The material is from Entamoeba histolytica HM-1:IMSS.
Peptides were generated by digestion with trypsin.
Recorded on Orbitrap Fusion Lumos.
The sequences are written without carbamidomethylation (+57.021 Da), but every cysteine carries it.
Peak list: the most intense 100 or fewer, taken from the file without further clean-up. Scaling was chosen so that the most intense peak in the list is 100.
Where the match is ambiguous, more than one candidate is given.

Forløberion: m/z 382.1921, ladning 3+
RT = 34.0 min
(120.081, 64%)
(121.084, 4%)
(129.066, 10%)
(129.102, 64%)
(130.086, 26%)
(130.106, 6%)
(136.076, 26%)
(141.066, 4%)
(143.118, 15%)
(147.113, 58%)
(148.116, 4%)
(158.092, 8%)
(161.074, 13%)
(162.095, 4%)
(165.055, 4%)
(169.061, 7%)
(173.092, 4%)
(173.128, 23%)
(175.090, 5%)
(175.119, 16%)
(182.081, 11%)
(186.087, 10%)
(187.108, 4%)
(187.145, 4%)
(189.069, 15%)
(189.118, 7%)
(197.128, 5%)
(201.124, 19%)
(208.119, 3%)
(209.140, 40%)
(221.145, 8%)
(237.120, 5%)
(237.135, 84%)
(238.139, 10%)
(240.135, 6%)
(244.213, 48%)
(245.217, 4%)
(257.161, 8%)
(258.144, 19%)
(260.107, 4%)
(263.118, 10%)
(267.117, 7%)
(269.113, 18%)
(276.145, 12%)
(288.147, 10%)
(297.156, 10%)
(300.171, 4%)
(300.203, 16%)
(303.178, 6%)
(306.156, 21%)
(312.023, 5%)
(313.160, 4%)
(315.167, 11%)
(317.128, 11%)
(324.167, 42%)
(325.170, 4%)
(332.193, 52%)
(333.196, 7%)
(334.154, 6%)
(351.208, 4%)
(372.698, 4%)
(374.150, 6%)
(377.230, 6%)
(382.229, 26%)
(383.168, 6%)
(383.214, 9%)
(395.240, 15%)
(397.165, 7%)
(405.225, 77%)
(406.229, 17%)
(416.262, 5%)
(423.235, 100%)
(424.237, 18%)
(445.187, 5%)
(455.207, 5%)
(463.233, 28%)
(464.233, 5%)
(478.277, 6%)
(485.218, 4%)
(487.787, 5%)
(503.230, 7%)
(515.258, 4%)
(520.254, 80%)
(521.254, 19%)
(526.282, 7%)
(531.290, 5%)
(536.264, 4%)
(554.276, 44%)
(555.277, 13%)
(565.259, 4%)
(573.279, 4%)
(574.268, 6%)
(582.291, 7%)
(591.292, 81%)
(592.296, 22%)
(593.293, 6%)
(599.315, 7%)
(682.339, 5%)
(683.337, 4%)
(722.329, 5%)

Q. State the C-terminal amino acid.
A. The residue is lysine (K).

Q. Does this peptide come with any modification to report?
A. Nope.

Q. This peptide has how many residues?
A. Residue count: 11.

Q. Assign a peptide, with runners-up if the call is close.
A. HVSVMAGMGQK 99%

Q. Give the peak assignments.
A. 129.066 is int. AG, 129.102 is y1-H2O, 130.086 is y1-NH3, 130.106 is y1-H2O 13C, 147.113 is y1, 148.116 is y1 13C, 158.092 is int. GQ-CO, 161.074 is int. GM-CO, 186.087 is int. GQ, 187.108 is int. VS, 189.069 is int. GM, 209.140 is a2, 237.135 is b2, 238.139 is b2 13C, 257.161 is y2-H2O, 258.144 is y2-NH3, 260.107 is int. MAG, 306.156 is b3-H2O, 313.160 is b6 2+, 315.167 is y3-NH3, 317.128 is int. MGQ, 324.167 is b3, 325.170 is b3 13C, 332.193 is y3, 333.196 is y3 13C, 374.150 is int. GMGQ, 395.240 is a4, 405.225 is b4-H2O, 406.229 is b4-H2O 13C, 423.235 is b4, 424.237 is b4 13C, 463.233 is y4, 464.233 is y4 13C, 503.230 is y5-NH3, 520.254 is y5, 521.254 is y5 13C, 526.282 is a5, 536.264 is b5-H2O, 554.276 is b5, 555.277 is b5 13C, 574.268 is y6-NH3, 591.292 is y6, 592.296 is y6 13C, 682.339 is b7, 683.337 is b7 13C, 722.329 is y7